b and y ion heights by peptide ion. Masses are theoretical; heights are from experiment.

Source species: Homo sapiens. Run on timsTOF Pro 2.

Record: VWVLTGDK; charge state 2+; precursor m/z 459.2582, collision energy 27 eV
262.140 [67](y2) 286.155 [79](b2) 319.161 [56](y3) 420.209 [48](y4) 533.293 [100](y5) 632.361 [49](y6) 818.441 [36](y7)

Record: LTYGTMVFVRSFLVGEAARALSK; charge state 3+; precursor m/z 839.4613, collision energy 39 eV
215.139 [77](b2) 234.145 [59](y2) 347.229 [35](y3) 378.202 [45](b3) 418.266 [24](y4) 435.224 [43](b4) 451.756 [64](y9^2+) 501.291 [43](y10^2+)
536.271 [33](b5) 557.833 [51](y11^2+) 628.329 [55](b11^2+) 631.367 [45](y12^2+) 645.404 [5](y6) 667.312 [9](b6) 674.883 [22](y13^2+) 716.441 [26](y7)
752.933 [56](y14^2+) 758.405 [21](b13^2+) 766.380 [75](b7) 802.468 [39](y15^2+) 807.939 [50](b14^2+) 836.450 [49](b15^2+) 845.484 [17](y8) 876.002 [48](y16^2+)
902.505 [38](y9) 913.449 [45](b8) 925.536 [70](y17^2+) 936.490 [100](b17^2+) 991.056 [59](y18^2+) 1001.574 [51](y10) 1041.580 [45](y19^2+) 1070.091 [34](y20^2+)
1114.658 [33](y11) 1142.120 [41](b21^2+) 1151.622 [26](y21^2+) 1168.618 [36](b10) 1202.146 [61](y22^2+) 1402.719 [23](b12)

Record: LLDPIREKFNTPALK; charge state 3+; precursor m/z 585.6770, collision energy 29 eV
227.175 [21](b2) 260.197 [15](y2) 342.202 [17](b3) 428.287 [10](y4) 483.293 [12](b8^2+) 529.334 [15](y5) 556.827 [15](b9^2+) 602.346 [16](y10^2+)
613.848 [16](b10^2+) 643.377 [12](y6) 664.372 [11](b11^2+) 707.414 [32](y12^2+) 708.440 [12](b6) 764.928 [100](y13^2+) 790.446 [16](y7) 804.959 [16](b14^2+)
821.470 [29](y14^2+) 837.483 [20](b7) 918.541 [2](y8) 965.578 [6](b8) 1047.583 [7](y9) 1327.737 [2](b11)

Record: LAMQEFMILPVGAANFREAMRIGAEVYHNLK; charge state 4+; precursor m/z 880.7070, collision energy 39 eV
260.197 [17](y2) 316.169 [8](b3) 374.240 [10](y3) 444.228 [66](b4) 511.299 [25](y4) 573.270 [100](b5) 674.362 [14](y5) 720.339 [56](b6)
751.401 [30](y13^2+) 773.430 [16](y6) 851.379 [63](b7) 893.973 [16](y15^2+) 964.463 [30](b8) 967.507 [20](y16^2+) 973.510 [12](y8) 1010.013 [6](b18^2+)
1024.528 [9](y17^2+) 1077.547 [29](b9) 1111.052 [24](b20^2+) 1124.076 [15](y20^2+) 1143.616 [24](y10) 1222.137 [31](y22^2+) 1273.668 [8](b11) 1278.679 [15](y23^2+)
1335.221 [24](y24^2+) 1401.727 [11](b13) 1573.790 [10](b28^2+)

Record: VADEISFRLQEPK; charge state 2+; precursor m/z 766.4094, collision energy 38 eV
244.166 [77](y2) 286.140 [43](b3) 373.208 [69](y3) 415.182 [90](b4) 501.267 [69](y4) 615.298 [45](b6) 762.367 [76](b7) 770.452 [7](y6)
918.468 [72](b8) 1004.552 [87](y8) 1117.636 [47](y9) 1159.611 [53](b10) 1246.679 [100](y10) 1288.653 [93](b11) 1361.706 [7](y11)

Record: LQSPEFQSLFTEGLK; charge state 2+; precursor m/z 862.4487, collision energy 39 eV
242.150 [90](b2) 317.218 [82](y3) 329.182 [77](b3) 446.261 [72](y4) 547.309 [82](y5) 694.377 [53](y6) 702.346 [72](b6) 807.461 [64](y7)
830.404 [58](b7) 894.493 [54](y8) 917.436 [55](b8) 1022.552 [100](y9) 1030.520 [18](b9) 1169.620 [37](y10) 1278.636 [26](b11) 1298.663 [30](y11)
1395.715 [70](y12) 1407.679 [28](b12) 1464.701 [50](b13) 1482.747 [36](y13)

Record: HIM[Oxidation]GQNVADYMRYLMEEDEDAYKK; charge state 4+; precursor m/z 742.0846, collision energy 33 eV
349.158 [100](b6^2+) 377.193 [82](y6^2+) 398.692 [92](b7^2+) 438.271 [55](y3) 499.227 [58](y8^2+) 509.308 [41](y4) 583.266 [49](b5) 697.309 [96](b6)
716.827 [67](b12^2+) 753.378 [21](y6) 796.377 [51](b7) 798.358 [46](b13^2+) 845.393 [69](y13^2+) 854.900 [52](b14^2+) 910.913 [43](y14^2+) 920.421 [48](b15^2+)
984.942 [51](b16^2+) 992.445 [80](y15^2+) 997.447 [21](y8) 1049.463 [62](b17^2+) 1049.958 [61](y16^2+) 1085.477 [39](y17^2+) 1106.977 [75](b18^2+)